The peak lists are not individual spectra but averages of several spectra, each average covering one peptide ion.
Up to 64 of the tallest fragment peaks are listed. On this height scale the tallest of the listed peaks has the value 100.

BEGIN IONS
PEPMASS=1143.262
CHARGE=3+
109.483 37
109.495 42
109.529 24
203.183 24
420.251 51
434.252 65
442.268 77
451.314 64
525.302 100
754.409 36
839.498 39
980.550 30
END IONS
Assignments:
b6(2+)	434.25
b1	442.27
y1	451.31
b2-H2O	525.30
b5	754.41
Ranked matches:
  [iTRAQ8plex]-HTGPGILSMANAGPNTNGSQFFIC[Carbamidomethyl]TVK[iTRAQ8plex]: 60%

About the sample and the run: Sample origin: Arabidopsis thaliana. Fragmentation was carried out by HCD.